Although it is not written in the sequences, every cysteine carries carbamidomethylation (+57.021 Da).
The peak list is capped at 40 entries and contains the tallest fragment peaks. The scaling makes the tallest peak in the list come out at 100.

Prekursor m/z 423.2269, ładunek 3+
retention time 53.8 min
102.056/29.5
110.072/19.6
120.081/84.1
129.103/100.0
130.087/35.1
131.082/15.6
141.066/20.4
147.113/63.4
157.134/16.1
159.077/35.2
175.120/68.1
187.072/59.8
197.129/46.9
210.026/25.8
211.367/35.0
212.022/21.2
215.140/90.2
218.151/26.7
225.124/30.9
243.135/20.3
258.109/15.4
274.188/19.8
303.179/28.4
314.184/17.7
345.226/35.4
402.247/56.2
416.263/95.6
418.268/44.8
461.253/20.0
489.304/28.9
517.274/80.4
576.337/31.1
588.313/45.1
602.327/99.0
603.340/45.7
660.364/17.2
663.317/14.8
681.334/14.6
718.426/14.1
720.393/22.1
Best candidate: KANFSGSSASLAK (near certain)
Modifications: none | Elemental formula: C54H90N16O19 | Calculated mass: 1266.6568 Da | Error: +1.6 ppm | Share of listed intensity explained: 30% | Bond coverage: 8 of 12 | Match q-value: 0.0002 | Source protein: Large ribosomal subunit protein mL39 (mRpL39, Q9VUJ0) | Residues: 24-36 | Protein's organism: Drosophila melanogaster | Measured neutral mass: 1266.659 Da | Peptide ends: one end was not made by the enzyme
Matched peaks: 120.081 Imm-F, 129.103 y1-18, 130.087 y1-17, 147.113 y1, 218.151 y2, 314.184 b3, 418.268 y4, 461.253 b4, 489.304 y5, 576.337 y6, 720.393 y8

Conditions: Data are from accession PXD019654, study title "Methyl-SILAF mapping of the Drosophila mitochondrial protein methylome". Species: Drosophila melanogaster. The enzyme used for digestion was trypsin. Precursor fragmentation: HCD.